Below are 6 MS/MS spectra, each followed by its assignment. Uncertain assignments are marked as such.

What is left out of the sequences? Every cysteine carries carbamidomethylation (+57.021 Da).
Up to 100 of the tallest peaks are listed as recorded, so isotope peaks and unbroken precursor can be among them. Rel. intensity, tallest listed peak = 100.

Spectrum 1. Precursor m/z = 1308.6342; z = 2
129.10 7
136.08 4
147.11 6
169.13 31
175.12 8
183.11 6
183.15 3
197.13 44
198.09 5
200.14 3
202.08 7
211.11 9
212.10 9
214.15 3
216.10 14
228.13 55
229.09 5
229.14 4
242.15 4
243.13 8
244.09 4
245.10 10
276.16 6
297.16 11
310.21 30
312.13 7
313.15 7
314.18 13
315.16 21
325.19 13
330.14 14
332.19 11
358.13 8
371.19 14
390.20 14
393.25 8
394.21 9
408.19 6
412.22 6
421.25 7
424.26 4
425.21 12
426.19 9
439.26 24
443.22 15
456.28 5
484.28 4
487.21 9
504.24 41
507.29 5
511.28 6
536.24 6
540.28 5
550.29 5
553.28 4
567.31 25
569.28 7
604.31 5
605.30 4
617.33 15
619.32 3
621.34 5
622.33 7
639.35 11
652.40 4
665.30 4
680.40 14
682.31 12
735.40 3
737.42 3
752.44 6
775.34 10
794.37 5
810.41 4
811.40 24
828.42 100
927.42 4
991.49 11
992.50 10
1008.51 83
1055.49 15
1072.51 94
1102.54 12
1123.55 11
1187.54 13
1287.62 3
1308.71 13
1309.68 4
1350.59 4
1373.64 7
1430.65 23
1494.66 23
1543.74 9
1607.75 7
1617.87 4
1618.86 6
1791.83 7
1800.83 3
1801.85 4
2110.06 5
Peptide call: LNSQPVIEQLGSYDPM(ox)PNINNEK
Confidence: 50%
Alternative assignments: INSQPVIEQLGSYDPM(ox)PNINNEK (50%)
Fragment matches for the first candidate: 129.10: y1-H2O; 136.08: imm Y; 147.11: y1; 169.13: internal PV-CO; 197.13: internal PV; 198.09: internal SQ-H2O; 200.14: a2; 202.08: internal NS; 211.11: b2-NH3; 212.10: internal PN; 214.15: internal QL-CO; 216.10: internal SQ; 228.13: b2; 229.09: internal NN; 229.14: b2 iso1; 242.15: internal QL; 243.13: internal IE; 244.09: internal NE; 245.10: internal PM(ox); 276.16: y2; 297.16: b3-H2O; 310.21: internal PVI; 312.13: internal NSQ-H2O; 313.15: internal SQP; 315.16: b3; 325.19: internal QPV; 330.14: internal NSQ; 358.13: internal NNE; 371.19: internal IEQ; 390.20: y3; 412.22: internal SQPV; 425.21: b4-H2O; 426.19: b4-NH3; 439.26: internal PVIE; 443.22: b4; 484.28: internal IEQL; 487.21: y4-NH3; 504.24: y4; 540.28: b5; 553.28: internal PNINN; 567.31: internal PVIEQ; 569.28: internal PM(ox)PNI; 617.33: y5; 621.34: b6-H2O; 622.33: b6-NH3; 639.35: b6; 680.40: internal PVIEQL; 682.31: internal PNINNE; 735.40: b7-NH3; 752.44: b7; 810.41: y7-H2O; 811.40: y7-NH3; 828.42: y7; 1008.51: y9-CH4SO; 1055.49: y9-NH3; 1072.51: y9; 1187.54: y10; 1350.59: y11; 1373.64: y12-CH4SO; 1430.65: y13-CH4SO; 1494.66: y13; 1543.74: y14-CH4SO; 1607.75: y14; 2110.06: y19-CH4SO

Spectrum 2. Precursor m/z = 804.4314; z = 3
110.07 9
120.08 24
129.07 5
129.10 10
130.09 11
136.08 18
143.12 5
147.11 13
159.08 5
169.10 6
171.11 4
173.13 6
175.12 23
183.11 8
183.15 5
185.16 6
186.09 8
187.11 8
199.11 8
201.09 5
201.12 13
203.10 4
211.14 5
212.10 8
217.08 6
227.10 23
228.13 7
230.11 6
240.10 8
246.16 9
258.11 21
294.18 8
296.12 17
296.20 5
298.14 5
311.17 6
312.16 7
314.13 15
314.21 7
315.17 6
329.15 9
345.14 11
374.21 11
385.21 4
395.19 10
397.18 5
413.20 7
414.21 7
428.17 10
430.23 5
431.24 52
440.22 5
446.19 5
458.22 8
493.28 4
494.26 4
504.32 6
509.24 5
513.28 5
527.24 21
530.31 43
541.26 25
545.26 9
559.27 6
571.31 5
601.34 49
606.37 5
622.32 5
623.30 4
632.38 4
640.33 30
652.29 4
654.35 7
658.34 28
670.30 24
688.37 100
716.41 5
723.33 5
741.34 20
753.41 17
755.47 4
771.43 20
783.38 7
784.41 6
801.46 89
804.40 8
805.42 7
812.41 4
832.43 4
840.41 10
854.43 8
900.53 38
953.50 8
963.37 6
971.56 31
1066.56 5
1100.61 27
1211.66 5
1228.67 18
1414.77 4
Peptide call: ISEQTVLPESVQEAVLSAVGQAR
Confidence: 99%
Modifications: none | Molecular formula: C103H175N29O37 | Precursor mass error: +0.8 ppm | Bond coverage: 18 of 22
Fragment matches: 143.12: internal AV-CO; 159.08: internal SA; 169.10: internal SV-H2O; 171.11: internal AV; 173.13: a2; 175.12: y1; 183.11: b2-H2O; 183.15: internal LP-CO; 186.09: internal GQ; 187.11: internal SV; 199.11: internal PE-CO; 201.09: internal EA; 201.12: b2; 211.14: internal LP; 212.10: internal QT-H2O; 217.08: internal SE; 227.10: internal PE; 228.13: internal VQ; 230.11: internal QT; 240.10: internal EQ-H2O; 246.16: y2; 258.11: internal EQ; 296.12: internal PES-H2O; 296.20: internal TVL-H2O; 312.16: b3-H2O; 314.13: internal PES; 314.21: internal TVL; 315.17: internal SVQ; 329.15: internal QEA; 345.14: internal SEQ; 374.21: y3; 413.20: internal PESV; 414.21: y4-NH3; 430.23: a4; 431.24: y4; 440.22: b4-H2O; 446.19: internal SEQT; 458.22: b4; 513.28: y5-NH3; 530.31: y5; 541.26: b5-H2O; 559.27: b5; 601.34: y6; 640.33: b6-H2O; 658.34: b6; 688.37: y7; 753.41: b7-H2O; 771.43: b7; 801.46: y8; 812.41: y16-NH3²⁺; 900.53: y9; 971.56: y10; 1100.61: y11; 1228.67: y12; 1414.77: y14

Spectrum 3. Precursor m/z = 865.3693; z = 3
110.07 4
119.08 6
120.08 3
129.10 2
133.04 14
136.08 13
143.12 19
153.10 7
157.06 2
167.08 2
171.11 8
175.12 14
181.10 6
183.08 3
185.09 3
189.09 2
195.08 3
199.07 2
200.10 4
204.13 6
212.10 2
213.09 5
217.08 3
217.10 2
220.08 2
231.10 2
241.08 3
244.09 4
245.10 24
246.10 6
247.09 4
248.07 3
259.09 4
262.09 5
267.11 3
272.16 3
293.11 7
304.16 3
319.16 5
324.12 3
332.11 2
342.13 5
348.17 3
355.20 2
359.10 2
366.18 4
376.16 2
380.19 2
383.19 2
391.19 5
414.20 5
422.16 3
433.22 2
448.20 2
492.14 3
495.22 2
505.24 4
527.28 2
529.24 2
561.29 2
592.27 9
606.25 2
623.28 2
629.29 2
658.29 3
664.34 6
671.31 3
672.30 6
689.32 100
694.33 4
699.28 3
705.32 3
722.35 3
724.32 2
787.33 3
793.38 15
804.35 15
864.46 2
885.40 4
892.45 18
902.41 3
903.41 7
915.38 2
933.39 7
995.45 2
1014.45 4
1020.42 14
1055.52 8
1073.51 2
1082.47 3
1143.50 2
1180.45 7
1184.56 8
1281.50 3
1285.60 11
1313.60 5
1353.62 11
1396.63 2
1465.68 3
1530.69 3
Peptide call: AVQDIHEVYEETCSEDPSNSER
Confidence: 99%
Modifications: only the fixed ones | Molecular formula: C105H160N30O45S | Precursor mass error: -0.5 ppm | Bond coverage: 18 of 21
Fragment matches: 110.07: imm H; 133.04: imm C(cam); 136.08: imm Y; 143.12: a2; 153.10: b2-H2O; 167.08: internal PS-H2O; 171.11: b2; 175.12: y1; 185.09: internal PS; 189.09: internal SE-CO; 199.07: internal SE-H2O; 213.09: internal DP; 217.08: internal SE; 220.08: internal CS-CO; 231.10: internal ET; 241.08: internal EE-H2O; 244.09: internal QD; 248.07: internal CS; 259.09: internal EE; 262.09: internal TC; 267.11: internal HE; 293.11: internal YE; 304.16: y2; 324.12: internal EDP-H2O; 332.11: internal SED; 342.13: internal EDP; 366.18: internal DIH; 380.19: internal IHE; 391.19: y3; 414.20: b4; 422.16: internal YEE; 492.14: internal CSED; 495.22: internal DIHE; 527.28: b5; 529.24: internal HEVY; 592.27: y5; 664.34: b6; 671.31: y6-H2O; 672.30: y6-NH3; 689.32: y6; 787.33: y7-NH3; 793.38: b7; 804.35: y7; 864.46: a8; 892.45: b8; 915.38: y8-H2O; 933.39: y8; 1020.42: y9; 1055.52: b9; 1180.45: y10; 1184.56: b10; 1281.50: y11; 1285.60: a11; 1313.60: b11; 1396.63: b12-H2O

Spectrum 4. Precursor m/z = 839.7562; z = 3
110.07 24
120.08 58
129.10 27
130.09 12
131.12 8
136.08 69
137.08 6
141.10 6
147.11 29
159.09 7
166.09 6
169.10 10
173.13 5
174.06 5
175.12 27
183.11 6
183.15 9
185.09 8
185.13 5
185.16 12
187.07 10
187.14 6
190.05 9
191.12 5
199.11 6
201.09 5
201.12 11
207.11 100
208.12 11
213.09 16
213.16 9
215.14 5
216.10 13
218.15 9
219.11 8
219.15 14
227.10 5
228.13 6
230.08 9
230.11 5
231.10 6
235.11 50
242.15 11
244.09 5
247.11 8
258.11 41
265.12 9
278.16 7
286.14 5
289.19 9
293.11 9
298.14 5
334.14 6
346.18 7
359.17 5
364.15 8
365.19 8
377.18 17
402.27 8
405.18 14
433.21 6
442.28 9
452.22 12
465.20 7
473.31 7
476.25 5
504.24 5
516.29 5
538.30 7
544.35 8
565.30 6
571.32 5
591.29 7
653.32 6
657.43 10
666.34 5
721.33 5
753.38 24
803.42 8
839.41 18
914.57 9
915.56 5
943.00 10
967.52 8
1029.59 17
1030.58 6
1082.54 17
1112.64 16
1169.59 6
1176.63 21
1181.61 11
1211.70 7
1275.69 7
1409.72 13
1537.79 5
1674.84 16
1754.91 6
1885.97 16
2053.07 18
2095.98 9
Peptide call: AYETPAPLHQDIVDTISTLSSMK
Confidence: 99%
Modifications: none | Molecular formula: C110H177N27O38S | Precursor mass error: -0.0 ppm | Bond coverage: 17 of 22
Fragment matches: 110.07: imm H; 129.10: y1-H2O; 130.09: y1-NH3; 136.08: imm Y; 137.08: imm Y iso1; 147.11: y1; 207.11: a2; 208.12: a2 iso1; 235.11: b2; 278.16: y2; 364.15: b3; 365.19: y3; 452.22: y4; 465.20: b4; 516.29: internal PAPLH; 565.30: y5; 591.29: internal PLHQD; 666.34: y6; 753.38: y7; 943.00: y17²⁺; 967.52: y9; 1082.54: y10; 1181.61: y11; 1409.72: y13; 1537.79: y14; 1674.84: y15; 2053.07: y19

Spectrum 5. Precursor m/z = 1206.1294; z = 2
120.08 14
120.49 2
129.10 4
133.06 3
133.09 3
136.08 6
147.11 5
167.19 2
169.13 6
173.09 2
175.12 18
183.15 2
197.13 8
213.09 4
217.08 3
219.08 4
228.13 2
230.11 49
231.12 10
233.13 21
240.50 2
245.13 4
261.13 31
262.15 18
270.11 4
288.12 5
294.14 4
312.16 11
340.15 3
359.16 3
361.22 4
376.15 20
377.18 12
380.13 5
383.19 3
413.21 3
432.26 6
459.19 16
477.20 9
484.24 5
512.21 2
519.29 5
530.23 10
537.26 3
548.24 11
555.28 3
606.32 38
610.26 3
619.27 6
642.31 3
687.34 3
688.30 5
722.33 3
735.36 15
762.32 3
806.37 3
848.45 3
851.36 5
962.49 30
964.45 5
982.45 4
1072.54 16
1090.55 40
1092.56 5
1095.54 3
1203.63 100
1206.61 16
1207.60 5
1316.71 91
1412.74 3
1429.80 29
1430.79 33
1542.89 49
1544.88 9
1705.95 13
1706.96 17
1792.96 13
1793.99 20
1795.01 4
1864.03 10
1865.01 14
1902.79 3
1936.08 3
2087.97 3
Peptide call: M(ox)LDTAASYLIILQNLESSAVSR
Confidence: 99%
Modifications: oxidation on M1 | Molecular formula: C104H175N27O36S | Precursor mass error: +1.2 ppm | Bond coverage: 20 of 21
Fragment matches: 136.08: imm Y; 173.09: internal TA; 175.12: y1; 197.13: b2-CH4SO; 217.08: internal DT; 228.13: internal NL; 230.11: internal AAS; 231.12: internal AAS iso1; 233.13: a2; 245.13: y2-NH3; 261.13: b2; 262.15: y2; 270.11: internal DTA-H2O; 288.12: internal DTA; 312.16: b3-CH4SO; 361.22: y3; 376.15: b3; 413.21: b4-CH4SO; 432.26: y4; 459.19: b4-H2O; 477.20: b4; 484.24: b5-CH4SO; 519.29: y5; 530.23: b5-H2O; 548.24: b5; 606.32: y6; 619.27: b6; 642.31: b7-CH4SO; 688.30: b7-H2O; 735.36: y7; 848.45: y8; 851.36: b8-H2O; 962.49: y9; 964.45: b9-H2O; 982.45: b9; 1072.54: y10-H2O; 1090.55: y10; 1095.54: b10; 1203.63: y11; 1316.71: y12; 1429.80: y13; 1542.89: y14; 1705.95: y15; 1706.96: y15 iso1; 1792.96: y16; 1864.03: y17

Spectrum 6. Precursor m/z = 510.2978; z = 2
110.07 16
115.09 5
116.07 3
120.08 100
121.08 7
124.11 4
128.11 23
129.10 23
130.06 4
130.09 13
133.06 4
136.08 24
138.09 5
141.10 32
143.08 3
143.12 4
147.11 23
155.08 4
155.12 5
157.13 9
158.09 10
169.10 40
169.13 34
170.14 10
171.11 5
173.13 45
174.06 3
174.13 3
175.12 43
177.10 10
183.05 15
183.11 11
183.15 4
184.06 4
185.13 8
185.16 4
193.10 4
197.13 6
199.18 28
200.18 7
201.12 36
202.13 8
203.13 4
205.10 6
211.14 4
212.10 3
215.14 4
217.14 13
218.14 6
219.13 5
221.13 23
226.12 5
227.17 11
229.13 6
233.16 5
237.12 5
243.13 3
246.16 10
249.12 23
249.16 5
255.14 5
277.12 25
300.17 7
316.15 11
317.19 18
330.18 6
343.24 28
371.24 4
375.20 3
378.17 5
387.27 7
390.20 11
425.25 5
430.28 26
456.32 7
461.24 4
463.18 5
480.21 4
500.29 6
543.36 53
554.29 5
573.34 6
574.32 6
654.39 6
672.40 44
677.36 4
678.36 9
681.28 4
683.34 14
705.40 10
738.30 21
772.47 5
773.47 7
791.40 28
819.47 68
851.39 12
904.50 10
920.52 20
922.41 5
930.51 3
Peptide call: VTFELLAAR
Confidence: 99%
Modifications: none | Molecular formula: C47H78N12O13 | Precursor mass error: -0.1 ppm | Bond coverage: 8 of 8
Fragment matches: 120.08: imm F; 121.08: imm F iso1; 158.09: y1-NH3; 173.13: a2; 174.13: a2 iso1; 175.12: y1; 183.11: b2-H2O; 201.12: b2; 202.13: b2 iso1; 229.13: y2-NH3; 246.16: y2; 300.17: y3-NH3; 317.19: y3; 330.18: b3-H2O; 378.17: internal TFE; 390.20: internal FEL; 430.28: y4; 543.36: y5; 654.39: y6-H2O; 672.40: y6; 819.47: y7; 920.52: y8

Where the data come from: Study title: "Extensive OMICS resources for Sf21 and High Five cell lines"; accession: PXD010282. Organisms in this study: Spodoptera frugiperda and Trichoplusia ni. Cleaved with trypsin. Fragment m/z values are singly charged equivalents where a charge could be assigned, and as recorded otherwise.